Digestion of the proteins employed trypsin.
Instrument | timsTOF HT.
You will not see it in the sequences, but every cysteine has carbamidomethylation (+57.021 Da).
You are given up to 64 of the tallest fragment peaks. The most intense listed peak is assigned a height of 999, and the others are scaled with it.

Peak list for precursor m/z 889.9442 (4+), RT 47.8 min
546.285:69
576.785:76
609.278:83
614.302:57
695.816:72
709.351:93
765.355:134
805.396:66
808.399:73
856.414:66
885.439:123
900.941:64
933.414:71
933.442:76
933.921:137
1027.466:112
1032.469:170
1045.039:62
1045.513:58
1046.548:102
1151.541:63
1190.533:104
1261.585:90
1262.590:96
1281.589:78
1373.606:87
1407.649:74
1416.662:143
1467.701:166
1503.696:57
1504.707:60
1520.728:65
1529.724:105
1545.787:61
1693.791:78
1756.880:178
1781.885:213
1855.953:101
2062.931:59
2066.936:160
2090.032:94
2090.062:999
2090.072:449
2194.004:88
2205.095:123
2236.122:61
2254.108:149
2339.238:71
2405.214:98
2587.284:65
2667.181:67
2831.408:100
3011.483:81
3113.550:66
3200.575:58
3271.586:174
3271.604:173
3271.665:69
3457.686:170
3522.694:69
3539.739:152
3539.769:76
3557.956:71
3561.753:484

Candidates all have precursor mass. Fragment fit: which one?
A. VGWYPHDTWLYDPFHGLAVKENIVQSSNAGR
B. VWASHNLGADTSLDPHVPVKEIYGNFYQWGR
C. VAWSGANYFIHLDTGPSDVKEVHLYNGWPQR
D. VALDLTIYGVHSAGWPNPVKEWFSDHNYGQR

VWASHNLGADTSLDPHVPVKEIYGNFYQWGR (B). b and y ions with a match: 1 for A, 22 for B, 4 for C and 2 for D.

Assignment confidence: high, 99%
Ion assignments:
ion	m/z
y17	2090.062
y14	1756.880
y29	3271.586
y30	3457.686
b14	1467.701
b21	2254.108
parent-18^4	885.439
y18	2205.095
y8	1027.466
y9	1190.533
y15	1855.953
b26-17	2831.408
y20	2405.214
y5	709.351
b27	3011.483
b11^2	576.785
b7	808.399
y4	546.285
y6	856.414
y27	3113.550
b24	2587.284
b17^2	900.941
b21-18	2236.122
y17^2	1045.513
y28	3200.575